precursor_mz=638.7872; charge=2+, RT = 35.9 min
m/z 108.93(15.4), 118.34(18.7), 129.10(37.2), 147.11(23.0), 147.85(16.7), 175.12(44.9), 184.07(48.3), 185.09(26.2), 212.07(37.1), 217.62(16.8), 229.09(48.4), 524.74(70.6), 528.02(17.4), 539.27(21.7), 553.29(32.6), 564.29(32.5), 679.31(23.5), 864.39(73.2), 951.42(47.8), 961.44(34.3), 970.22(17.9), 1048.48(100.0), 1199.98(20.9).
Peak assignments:
175.12	y1
564.29	y4
679.31	y5
864.39	y7
951.42	y8
1048.48	y9
524.74	y9^2+
229.09	b2
212.07	b2-17
185.09	internal PS
Candidates:
* NNPSGQDNFQR	0.99
Modifications: none; Chemical formula: C51H77N19O20; Calculated mass: 1275.5592 Da; Bond coverage: 6 of 10; Neutral mass: 1275.560 Da; Termini: one end was not made by the enzyme

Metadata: This sample is of Arabidopsis thaliana origin. Conditions of this sample: material: seedlings; time: 8 days growth, 6 h biotin labelling; medium: liquid medium; extract: streptavidin-purified biotinylated proteins, on-bead trypsin digest. The enzyme used for digestion was trypsin. Instrument: Q Exactive Plus.